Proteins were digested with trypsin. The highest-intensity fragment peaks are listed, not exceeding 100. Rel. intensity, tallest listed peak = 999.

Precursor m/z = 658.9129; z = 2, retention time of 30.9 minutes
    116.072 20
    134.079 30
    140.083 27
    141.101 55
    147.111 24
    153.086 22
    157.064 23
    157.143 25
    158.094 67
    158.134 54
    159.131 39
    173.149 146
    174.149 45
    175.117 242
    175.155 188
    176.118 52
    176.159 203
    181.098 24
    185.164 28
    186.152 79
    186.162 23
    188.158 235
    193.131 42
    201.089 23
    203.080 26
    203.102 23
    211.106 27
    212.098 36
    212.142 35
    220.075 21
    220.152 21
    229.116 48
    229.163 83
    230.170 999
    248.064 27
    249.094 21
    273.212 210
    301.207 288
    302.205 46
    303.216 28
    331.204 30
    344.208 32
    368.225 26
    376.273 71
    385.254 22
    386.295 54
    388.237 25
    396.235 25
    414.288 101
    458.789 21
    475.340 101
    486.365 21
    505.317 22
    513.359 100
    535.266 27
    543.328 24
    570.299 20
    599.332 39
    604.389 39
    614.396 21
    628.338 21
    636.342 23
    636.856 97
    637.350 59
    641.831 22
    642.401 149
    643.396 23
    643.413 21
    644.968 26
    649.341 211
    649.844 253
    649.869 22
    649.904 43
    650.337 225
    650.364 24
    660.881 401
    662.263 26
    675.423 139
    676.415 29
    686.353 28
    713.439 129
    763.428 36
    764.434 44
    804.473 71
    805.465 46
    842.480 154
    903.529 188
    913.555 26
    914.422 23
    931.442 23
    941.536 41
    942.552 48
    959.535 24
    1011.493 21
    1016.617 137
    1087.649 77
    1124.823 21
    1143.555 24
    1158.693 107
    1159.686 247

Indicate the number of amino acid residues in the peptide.
Peptide length = 8 residues.

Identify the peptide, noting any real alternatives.
(+229.16)-AIVEAEVK(+229.16), probability 0.99

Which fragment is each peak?
ion	m/z
y1	376.273
y2	475.340
y3	604.389
y4	675.423
y5	804.473
y6	903.529
y7	1016.617
b1	301.207
b2	414.288
b3	513.359
b4	642.401
b5	713.439
b6	842.480
b7	941.536
a1	273.212
a2	386.295
a7	913.555
precursor-H2O 2+	649.904
whole tag	230.170

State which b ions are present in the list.
b1, b2, b3, b4, b5, b6 and b7.

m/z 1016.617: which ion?
Peak at m/z 1016.617, assigned y7: the last 7 residues (IVEAEVK), charge 1+.